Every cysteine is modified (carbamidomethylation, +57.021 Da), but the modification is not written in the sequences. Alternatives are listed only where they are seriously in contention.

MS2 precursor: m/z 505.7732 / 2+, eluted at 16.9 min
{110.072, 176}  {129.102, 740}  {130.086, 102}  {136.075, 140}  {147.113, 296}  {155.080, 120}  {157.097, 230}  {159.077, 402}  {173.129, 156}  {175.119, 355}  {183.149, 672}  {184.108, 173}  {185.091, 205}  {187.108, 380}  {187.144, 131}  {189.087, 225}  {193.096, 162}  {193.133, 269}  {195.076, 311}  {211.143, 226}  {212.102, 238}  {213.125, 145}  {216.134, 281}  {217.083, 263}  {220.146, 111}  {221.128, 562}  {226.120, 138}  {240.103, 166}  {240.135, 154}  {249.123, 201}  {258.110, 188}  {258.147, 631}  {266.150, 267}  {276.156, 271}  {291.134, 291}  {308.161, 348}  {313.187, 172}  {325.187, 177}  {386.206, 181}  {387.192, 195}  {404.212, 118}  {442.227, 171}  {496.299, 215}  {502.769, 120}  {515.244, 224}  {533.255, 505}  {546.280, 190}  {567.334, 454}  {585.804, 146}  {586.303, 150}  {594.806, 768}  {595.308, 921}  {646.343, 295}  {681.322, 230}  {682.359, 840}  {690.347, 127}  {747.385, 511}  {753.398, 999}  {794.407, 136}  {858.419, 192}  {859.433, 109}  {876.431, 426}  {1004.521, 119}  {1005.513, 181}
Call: AVSQELAHR, fairly confident
Formula: C42H71N15O14 | Theoretical neutral mass: 1009.5305 Da | Share of listed intensity explained: 16% | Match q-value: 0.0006 | From protein: Uncharacterized LOC507942 (MGC152281, A0A3Q1LUA6) | Species: Bos taurus | Precursor neutral mass: 1009.532 Da | Residues the ladder does not order: A1-S3, L6-H8
Fragment ions: 175.119 [y1]; 496.299 [y4]; 753.398 [y6]; 258.147 [b3]; 386.206 [b4]; 515.244 [b5]; 240.135 [b3-H2O]; 110.072 [imm H]

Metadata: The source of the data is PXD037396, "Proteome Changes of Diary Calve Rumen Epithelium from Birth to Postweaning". The sample derives from Bos taurus. Sample details: strain: Holstein; material: rumen epithelium. Proteolysis: trypsin. The fragmentation method was HCD, and the measurements were made on Q Exactive HF.